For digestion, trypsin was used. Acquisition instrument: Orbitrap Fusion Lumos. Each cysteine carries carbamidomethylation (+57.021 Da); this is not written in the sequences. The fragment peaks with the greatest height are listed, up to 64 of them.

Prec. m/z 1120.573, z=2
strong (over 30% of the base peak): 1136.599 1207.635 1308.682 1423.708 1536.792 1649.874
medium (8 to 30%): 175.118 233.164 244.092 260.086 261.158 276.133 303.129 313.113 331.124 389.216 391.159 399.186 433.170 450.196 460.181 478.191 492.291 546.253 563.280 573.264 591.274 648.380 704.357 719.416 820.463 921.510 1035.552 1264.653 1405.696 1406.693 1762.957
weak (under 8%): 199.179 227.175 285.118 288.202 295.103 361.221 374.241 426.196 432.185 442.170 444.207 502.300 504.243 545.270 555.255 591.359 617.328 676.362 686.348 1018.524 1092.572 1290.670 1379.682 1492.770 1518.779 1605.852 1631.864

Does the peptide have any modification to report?
Yes, it carries deamidation on N2.

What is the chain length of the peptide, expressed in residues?
Residues: 22.

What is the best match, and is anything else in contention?
SN[Deamidated]GAFILIDTATNTTAGVGFIR
Estimated confidence: 0.95
Lower-ranked matches: none close

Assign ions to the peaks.
y1 at 175.118 | internal IL-CO at 199.179 | internal IL at 227.175 | internal FI-CO at 233.164 | internal N[Deamidated]GA at 244.092 | b3 at 260.086 | internal FI at 261.158 | internal GAF at 276.133 | y2 at 288.202 | a4 at 303.129 | b4-H2O at 313.113 | b4 at 331.124 | internal FIL at 374.241 | internal GAFI at 389.216 | internal N[Deamidated]GAF at 391.159 | a5 at 450.196 | b5-H2O at 460.181 | b5 at 478.191 | y4 at 492.291 | a6 at 563.280 | b6-H2O at 573.264 | b6 at 591.274 | y5 at 591.359 | y6 at 648.380 | a7 at 676.362 | b7-H2O at 686.348 | b7 at 704.357 | y7 at 719.416 | y8 at 820.463 | y9 at 921.510 | y10-NH3 at 1018.524 | y10 at 1035.552 | y11 at 1136.599 | y12 at 1207.635 | y13-H2O at 1290.670 | y13 at 1308.682 | y14-H2O at 1405.696 | y14-NH3 at 1406.693 | y14 at 1423.708 | y15-H2O at 1518.779 | y15 at 1536.792 | y16-H2O at 1631.864 | y16 at 1649.874 | y17 at 1762.957

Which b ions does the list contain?
b3, b4, b5, b6 and b7.

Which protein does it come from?
sulfate adenylyltransferase (Fjoh_1503, A5FJT5), residues 393 to 414.

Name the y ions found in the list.
y1, y2, y4, y5, y6, y7, y8, y9, y10, y11, y12, y13, y14, y15, y16 and y17.

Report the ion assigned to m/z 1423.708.
m/z 1423.708 is assigned as y14, that is, the last 14 residues (DTATNTTAGVGFIR), charge 1+.